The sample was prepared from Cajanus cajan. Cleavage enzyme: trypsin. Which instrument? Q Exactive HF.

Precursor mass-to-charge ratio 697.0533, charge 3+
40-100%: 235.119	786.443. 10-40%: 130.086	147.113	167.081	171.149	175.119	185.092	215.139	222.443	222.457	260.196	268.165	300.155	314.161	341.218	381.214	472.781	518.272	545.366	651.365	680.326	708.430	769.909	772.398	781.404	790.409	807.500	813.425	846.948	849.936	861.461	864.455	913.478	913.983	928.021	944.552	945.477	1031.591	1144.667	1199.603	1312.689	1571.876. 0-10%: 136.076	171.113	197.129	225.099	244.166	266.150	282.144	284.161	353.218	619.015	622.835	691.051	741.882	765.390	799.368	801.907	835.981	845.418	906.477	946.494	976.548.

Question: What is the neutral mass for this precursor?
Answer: A neutral mass of 2088.138 Da follows from (m/z − 1.00728) × 3.

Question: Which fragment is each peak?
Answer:
130.086,y1-NH3
136.076,immonium Y
147.113,y1
167.081,internal-PS-H2O
185.092,internal-PS
197.129,internal-VP
225.099,internal-SH
235.119,b2
260.196,y2
266.150,internal-PSV-H2O
282.144,internal-PPS
284.161,internal-PSV
314.161,b3-H2O
381.214,internal-PPSV
472.781,y8 2+
518.272,b5
545.366,y5
619.015,y17 3+
651.365,y18 3+
691.051,p-H2O 3+
708.430,y6
786.443,y14 2+
799.368,b8-H2O
807.500,y7
835.981,y15 2+
849.936,b16-H2O 2+
906.477,b17-H2O 2+
928.021,y17 2+
944.552,y8
945.477,b9
976.548,y18 2+
1031.591,y9
1144.667,y10
1571.876,y14

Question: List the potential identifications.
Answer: HPPSVPSDKLSHVYTAILK (confidence 99%)